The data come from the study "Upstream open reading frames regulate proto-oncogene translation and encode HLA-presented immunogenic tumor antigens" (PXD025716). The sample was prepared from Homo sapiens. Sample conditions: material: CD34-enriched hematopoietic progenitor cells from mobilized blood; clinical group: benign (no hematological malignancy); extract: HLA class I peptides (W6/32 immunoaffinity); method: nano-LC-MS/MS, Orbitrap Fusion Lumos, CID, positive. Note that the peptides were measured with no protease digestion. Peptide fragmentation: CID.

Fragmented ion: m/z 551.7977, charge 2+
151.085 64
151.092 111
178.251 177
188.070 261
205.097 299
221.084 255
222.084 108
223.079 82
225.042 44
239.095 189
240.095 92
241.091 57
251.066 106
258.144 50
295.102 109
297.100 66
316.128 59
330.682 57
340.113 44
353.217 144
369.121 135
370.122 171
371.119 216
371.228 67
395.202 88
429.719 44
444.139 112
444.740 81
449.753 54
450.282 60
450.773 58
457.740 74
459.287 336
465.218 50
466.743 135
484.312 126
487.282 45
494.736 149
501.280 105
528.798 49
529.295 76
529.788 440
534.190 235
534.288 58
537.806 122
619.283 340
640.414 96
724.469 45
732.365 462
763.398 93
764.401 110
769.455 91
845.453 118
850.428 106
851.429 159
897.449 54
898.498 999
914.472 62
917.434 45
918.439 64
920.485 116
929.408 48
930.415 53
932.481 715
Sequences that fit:
1. AVSLIREEW: confident
Calculated monoisotopic mass: 1101.5819 Da
Precursor error: -0.9 ppm
Explained intensity: 42%
Bond coverage: 7 of 8
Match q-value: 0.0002
Protein match: Zinc finger protein with KRAB and SCAN domains 8 (ZKSCAN8, Q15776)
Organism: Homo sapiens
Precursor neutral mass: 1101.581 Da
Order not fixed by the main ion series: A1-V2
Fragment assignments: y1 at 205.097, b3 at 258.144, y2-H2O at 316.128, b4-H2O at 353.217, b4 at 371.228, b8++ at 449.753, y7-H2O++ at 457.740, y7++ at 466.743, b5 at 484.312, y4 at 619.283, b6 at 640.414, y5 at 732.365, b7 at 769.455, y6 at 845.453, b8 at 898.498, y7-H2O at 914.472, y7 at 932.481